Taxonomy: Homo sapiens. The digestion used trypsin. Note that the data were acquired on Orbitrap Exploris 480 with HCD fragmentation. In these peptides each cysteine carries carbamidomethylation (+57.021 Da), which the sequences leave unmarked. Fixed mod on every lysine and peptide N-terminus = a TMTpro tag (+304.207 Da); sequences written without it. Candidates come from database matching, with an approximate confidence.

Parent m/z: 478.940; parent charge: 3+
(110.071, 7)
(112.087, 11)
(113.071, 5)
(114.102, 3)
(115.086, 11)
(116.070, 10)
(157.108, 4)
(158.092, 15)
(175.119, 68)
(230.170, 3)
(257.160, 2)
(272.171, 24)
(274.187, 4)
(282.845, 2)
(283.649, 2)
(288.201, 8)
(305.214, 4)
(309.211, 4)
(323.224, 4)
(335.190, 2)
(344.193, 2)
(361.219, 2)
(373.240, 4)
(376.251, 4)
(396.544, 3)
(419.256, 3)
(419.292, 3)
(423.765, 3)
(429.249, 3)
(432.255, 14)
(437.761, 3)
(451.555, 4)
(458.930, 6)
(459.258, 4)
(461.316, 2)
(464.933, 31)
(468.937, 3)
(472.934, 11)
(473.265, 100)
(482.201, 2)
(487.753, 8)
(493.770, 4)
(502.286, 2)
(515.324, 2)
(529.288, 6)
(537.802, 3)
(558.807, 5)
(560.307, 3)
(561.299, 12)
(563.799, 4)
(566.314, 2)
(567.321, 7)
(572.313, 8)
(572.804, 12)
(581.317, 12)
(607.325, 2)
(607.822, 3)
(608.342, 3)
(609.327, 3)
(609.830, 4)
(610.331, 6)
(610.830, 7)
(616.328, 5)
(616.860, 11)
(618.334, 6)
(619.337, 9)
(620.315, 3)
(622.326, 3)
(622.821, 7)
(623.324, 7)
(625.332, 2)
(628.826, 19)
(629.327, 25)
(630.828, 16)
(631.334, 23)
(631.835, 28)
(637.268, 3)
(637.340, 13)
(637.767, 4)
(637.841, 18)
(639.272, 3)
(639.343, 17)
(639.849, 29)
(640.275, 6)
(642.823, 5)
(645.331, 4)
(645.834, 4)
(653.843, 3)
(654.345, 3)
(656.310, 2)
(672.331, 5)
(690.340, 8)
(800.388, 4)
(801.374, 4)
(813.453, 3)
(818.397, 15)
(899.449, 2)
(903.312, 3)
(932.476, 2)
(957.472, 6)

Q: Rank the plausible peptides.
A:
1) RRQEEASVR	firm, 99%

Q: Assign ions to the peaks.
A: 112.09 [immonium R-NH3]; 157.11 [y1-H2O]; 158.09 [y1-NH3]; 175.12 [y1]; 257.16 [y2-NH3]; 274.19 [y2]; 305.21 [intact tag]; 309.21 [b2^2+]; 344.19 [y3-NH3]; 361.22 [y3]; 373.24 [b3^2+]; 429.25 [b4-NH3^2+]; 432.26 [y4]; 437.76 [b4^2+]; 461.32 [b1]; 472.93 [p-H2O^3+]; 473.27 [p-NH3^3+]; 487.75 [y8^2+]; 493.77 [b5-NH3^2+]; 502.29 [b5^2+]; 529.29 [b6-NH3^2+]; 537.80 [b6^2+]; 561.30 [y5]; 572.31 [b7-H2O^2+]; 572.80 [b7-NH3^2+]; 581.32 [b7^2+]; 672.33 [y6-H2O]; 690.34 [y6]; 800.39 [y7-H2O]; 801.37 [y7-NH3]; 818.40 [y7]; 957.47 [y8-NH3]